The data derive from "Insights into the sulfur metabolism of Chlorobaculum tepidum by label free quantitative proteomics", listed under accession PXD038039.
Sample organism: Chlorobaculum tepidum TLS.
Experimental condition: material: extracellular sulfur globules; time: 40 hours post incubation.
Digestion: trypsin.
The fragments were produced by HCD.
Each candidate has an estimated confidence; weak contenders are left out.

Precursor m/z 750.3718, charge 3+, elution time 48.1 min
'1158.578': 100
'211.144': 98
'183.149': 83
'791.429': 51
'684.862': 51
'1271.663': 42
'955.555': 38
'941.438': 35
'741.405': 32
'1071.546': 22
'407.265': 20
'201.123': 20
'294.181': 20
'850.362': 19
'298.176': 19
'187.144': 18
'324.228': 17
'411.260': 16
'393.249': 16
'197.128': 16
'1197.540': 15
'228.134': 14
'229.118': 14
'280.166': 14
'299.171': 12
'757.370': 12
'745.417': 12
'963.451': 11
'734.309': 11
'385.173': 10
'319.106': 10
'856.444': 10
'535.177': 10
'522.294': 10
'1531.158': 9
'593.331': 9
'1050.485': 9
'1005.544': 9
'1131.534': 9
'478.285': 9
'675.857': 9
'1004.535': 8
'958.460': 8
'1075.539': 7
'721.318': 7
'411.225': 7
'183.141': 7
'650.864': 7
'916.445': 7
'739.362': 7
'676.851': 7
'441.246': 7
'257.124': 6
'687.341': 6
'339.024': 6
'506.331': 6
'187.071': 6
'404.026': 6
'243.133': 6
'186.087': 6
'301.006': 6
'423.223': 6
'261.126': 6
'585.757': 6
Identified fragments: 721.318 y6, 850.362 y7 +E, 963.451 y8 +I, 1050.485 y9 +S, 1197.540 y10 +F, 757.370 b7, 856.444 b8 +V, 261.126 y2-NH3, 916.445 y16-NH3(2+), 197.128 b2-H2O, 739.362 b7-H2O, 187.144 a2
Assignment: TLGEQIDVPVFSIEEQDAMK - high
PTMs: none
Elemental formula: C98H157N23O35S
Error: +0.1 ppm
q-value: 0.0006
Protein match: Signal recognition particle protein (ffh, Q8KD87)
Residues: 150-169
Residues whose order the peaks leave open: T1-D7, P9-V10, E15-K20